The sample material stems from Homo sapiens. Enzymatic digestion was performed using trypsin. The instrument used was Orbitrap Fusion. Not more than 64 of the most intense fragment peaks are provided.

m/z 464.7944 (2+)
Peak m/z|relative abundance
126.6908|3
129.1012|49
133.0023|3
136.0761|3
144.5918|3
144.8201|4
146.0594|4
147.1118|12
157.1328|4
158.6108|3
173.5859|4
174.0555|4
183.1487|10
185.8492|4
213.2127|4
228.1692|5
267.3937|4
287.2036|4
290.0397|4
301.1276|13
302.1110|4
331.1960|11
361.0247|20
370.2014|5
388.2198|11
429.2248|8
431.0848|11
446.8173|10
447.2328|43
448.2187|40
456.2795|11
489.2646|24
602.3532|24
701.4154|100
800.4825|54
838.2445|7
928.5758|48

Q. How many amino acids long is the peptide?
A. The peptide has 9 residues.

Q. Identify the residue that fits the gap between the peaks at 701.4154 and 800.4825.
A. Delta = 99.0671; match: valine (V) (residue mass 99.0684).

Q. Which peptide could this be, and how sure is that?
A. KVDLGVLGK
Est. probability: 95%

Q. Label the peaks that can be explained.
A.
m/z 147.1118: y1
m/z 701.4154: y7
m/z 800.4825: y8
m/z 228.1692: b2
m/z 456.2795: b4
m/z 129.1012: y1-H2O
m/z 928.5758: parent

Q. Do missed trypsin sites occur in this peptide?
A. Missed cleavages: 1; C-terminal to K1.

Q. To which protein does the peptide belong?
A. Phosphoglucomutase-1 (PGM1, P36871), residues 164 to 172.

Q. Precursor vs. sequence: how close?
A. The expected m/z is 464.7949, making the error -1.2 ppm.

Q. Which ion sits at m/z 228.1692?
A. m/z 228.1692, ion b2, the first 2 residues (KV), charge 1+.